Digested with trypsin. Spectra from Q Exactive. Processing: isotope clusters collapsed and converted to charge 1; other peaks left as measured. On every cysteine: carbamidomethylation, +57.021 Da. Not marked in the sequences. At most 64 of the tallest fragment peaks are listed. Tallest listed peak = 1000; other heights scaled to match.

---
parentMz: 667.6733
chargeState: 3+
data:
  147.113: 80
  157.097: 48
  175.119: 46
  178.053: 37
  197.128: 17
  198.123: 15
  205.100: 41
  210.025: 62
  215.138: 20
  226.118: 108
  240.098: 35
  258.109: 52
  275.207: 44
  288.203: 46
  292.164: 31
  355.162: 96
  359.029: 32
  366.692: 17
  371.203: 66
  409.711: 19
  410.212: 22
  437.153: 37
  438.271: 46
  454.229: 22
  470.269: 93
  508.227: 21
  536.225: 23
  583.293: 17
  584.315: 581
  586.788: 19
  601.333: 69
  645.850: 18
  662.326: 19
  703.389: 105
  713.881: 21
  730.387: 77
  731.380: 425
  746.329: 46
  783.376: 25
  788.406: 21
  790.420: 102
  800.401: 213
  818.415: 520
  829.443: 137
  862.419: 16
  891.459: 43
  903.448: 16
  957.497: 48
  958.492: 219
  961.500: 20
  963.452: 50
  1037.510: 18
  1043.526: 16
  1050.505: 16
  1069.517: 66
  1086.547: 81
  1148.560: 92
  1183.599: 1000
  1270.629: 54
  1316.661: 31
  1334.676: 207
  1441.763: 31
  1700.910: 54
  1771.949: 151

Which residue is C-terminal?
Lysine (K)

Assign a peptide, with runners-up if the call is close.
RVDVNFSPQEVEYYKK
Match probability: 0.99

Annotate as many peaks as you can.
ion	m/z
y1	147.113
int PQ-CO	198.123
int PQ	226.118
int QE-H2O	240.098
int QE	258.109
y2	275.207
int YK	292.164
int PQE	355.162
b3	371.203
b7²⁺	409.711
y3	438.271
int PQEV	454.229
b4	470.269
y9-H2O²⁺	583.293
b5	584.315
b10²⁺	586.788
y4	601.333
a6	703.389
b6	731.380
a7	790.420
b7-H2O	800.401
b7	818.415
y6	829.443
y7	958.492
b9	1043.526
y8-NH3	1069.517
y8	1086.547
y9	1183.599
y10	1270.629

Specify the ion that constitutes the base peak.
m/z 1183.599 is y9: the last 9 residues (PQEVEYYKK), charge 1+.

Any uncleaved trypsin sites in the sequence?
Missed sites: 2, after R1 and K15.

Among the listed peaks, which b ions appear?
b3, b4, b5, b6, b7, b9 and b10.

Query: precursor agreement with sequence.
The m/z should be 667.6741 in theory, so the error is -1.1 ppm.